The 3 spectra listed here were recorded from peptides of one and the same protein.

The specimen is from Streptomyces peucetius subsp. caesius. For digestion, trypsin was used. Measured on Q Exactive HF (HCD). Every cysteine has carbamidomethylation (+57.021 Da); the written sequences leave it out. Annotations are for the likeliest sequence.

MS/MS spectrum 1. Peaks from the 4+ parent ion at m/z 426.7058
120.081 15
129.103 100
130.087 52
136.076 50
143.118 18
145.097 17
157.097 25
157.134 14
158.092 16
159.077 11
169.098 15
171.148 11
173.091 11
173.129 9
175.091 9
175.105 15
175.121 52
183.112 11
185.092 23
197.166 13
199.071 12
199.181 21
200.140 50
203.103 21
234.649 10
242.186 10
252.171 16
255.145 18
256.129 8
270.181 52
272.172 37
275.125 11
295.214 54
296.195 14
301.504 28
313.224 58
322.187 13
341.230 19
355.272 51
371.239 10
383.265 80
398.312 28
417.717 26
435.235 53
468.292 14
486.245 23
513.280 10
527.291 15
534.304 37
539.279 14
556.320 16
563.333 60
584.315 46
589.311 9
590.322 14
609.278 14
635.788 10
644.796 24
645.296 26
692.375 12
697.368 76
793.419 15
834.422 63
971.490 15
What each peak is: 175.121 y1 +R, 272.172 y2 +P, 435.235 y3 +Y, 534.304 y4 +V, 697.368 y5 +Y, 834.422 y6 +H, 417.717 y6(2+), 971.490 y7 +H, 486.245 y7(2+), 609.278 y9(2+) +MD, 644.796 y10(2+) +A, 158.092 y1-17, 255.145 y2-17, 635.788 y10-18(2+), 136.076 imm(Y), 645.296 y10(2+) isotope
Best match: GGVTTAMDHHYVYPR (99%)

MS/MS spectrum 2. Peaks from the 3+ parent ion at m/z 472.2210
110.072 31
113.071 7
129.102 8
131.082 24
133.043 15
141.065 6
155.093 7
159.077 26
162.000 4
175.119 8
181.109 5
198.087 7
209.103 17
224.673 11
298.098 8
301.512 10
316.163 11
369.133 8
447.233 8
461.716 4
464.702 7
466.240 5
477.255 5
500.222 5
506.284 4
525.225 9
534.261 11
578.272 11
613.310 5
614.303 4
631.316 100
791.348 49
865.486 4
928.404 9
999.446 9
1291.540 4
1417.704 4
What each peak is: 175.119 y1 +R, 447.233 y4 +SNA, 534.261 y5 +S, 631.316 y6 +P, 316.163 y6(2+), 791.348 y7 +C, 928.404 y8 +H, 464.702 y8(2+), 999.446 y9 +A, 500.222 y9(2+), 578.272 y11(2+) +GV, 159.077 b2 +TG, 613.310 y6-18, 141.065 b2-18, 131.082 a2, 181.109 internal AH-28, 209.103 internal AH, 298.098 internal HC, 369.133 internal AHC, 110.072 imm(H), 133.043 imm(C(cam))
Best match: TGTGVAHCPSSNAR (99%)

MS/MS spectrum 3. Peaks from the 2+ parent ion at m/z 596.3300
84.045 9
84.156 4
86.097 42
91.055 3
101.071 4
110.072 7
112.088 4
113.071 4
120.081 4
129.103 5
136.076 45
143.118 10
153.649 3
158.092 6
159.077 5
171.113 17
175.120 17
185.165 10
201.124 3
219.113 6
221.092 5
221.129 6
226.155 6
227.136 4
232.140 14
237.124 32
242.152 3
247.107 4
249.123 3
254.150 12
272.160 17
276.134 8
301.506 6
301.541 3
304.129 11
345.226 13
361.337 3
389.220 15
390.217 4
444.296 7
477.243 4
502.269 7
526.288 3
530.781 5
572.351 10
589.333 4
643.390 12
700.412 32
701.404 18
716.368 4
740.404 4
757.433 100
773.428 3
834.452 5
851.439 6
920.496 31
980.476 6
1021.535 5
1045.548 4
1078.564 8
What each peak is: 175.120 y1 +R, 232.140 y2 +G, 345.226 y3 +L, 444.296 y4 +V, 572.351 y5 +Q, 643.390 y6 +A, 700.412 y7 +G, 757.433 y8 +G, 920.496 y9 +Y, 1021.535 y10 +T, 1078.564 y11 +G, 171.113 b2 +LG, 272.160 b3 +T, 158.092 y1-17, 740.404 y8-17, 502.269 y10-18(2+), 530.781 y11-18(2+), 254.150 b3-18, 143.118 a2, 159.077 internal GT, 221.092 internal YG, 84.045 imm(Q-17), 86.097 imm(L/I), 101.071 imm(Q), 112.088 imm(R-17), 136.076 imm(Y)
Best match: LGTYGGAQVLGR (99%)

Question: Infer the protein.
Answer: 8-oxoguanine deaminase (OGH68_30125, A0ABY6IE61).

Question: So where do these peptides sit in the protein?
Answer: GGVTTAMDHHYVYPR (127-141), TGTGVAHCPSSNAR (295-308), LGTYGGAQVLGR (370-381).

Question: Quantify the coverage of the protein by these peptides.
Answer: 41 of its 466 residues (9%).